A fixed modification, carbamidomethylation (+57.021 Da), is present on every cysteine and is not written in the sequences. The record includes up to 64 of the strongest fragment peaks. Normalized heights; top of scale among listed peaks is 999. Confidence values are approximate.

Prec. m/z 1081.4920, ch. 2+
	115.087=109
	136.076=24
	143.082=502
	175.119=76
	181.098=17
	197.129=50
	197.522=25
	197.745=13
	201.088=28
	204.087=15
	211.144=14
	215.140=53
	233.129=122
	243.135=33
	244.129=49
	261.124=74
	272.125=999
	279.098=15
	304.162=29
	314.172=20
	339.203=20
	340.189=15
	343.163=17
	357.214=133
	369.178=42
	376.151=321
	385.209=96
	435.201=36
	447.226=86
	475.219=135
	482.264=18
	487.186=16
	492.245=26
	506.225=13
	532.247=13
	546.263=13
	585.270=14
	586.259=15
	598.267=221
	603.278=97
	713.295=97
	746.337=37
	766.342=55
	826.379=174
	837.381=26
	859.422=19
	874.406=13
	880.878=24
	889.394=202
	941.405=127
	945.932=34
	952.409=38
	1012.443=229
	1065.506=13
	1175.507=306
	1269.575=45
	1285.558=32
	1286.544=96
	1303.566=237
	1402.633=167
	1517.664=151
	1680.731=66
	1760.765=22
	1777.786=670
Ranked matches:
1. AAEIPYDVQYADIDYMER - very strong, 99%
Mods: none; Mass error: +1.0 ppm; Share of listed intensity explained: 92%; Bonds covered: 16 of 17; Protein: Sucrase-isomaltase, intestinal (si, A0AC58HWA7); Protein positions: 1226-1243; Neutral mass: 2160.969 Da; Residues whose order the peaks leave open: none
Peaks accounted for: 272.125 [b3], 1777.786 [y14], 143.082 [b2], 376.151 [int PYD], 1175.507 [y9], 1303.566 [y10], 1012.443 [y8], 598.267 [y4], 889.394 [y14^2], 826.379 [y6], 1402.633 [y11], 1517.664 [y12], 475.219 [int PYDV], 357.214 [a4], 941.405 [y7], 233.129 [int PY-CO], 115.087 [a2], 713.295 [y5], 603.278 [int PYDVQ], 1286.544 [y10-NH3], 385.209 [b4], 175.119 [y1], 261.124 [int PY], 1680.731 [y13], 766.342 [int PYDVQY], 215.140 [int EI-CO], 244.129 [a3], 435.201 [y3], 945.932 [y15^2], 243.135 [int EI], 1285.558 [y10-H2O], 304.162 [y2], 201.088 [int AE], 880.878 [y14-NH3^2], 136.076 [imm Y], 1760.765 [y14-NH3], 314.172 [int AEI], 859.422 [b8], 482.264 [b5], 343.163 [int DVQ], 279.098 [int YD], 340.189 [int EIP], 211.144 [int IP], 506.225 [int YDVQ]

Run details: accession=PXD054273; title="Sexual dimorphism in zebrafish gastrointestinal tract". The sample under study is from Danio rerio. The proteins had been digested by trypsin. Instrument = Q Exactive HF; fragmentation = HCD.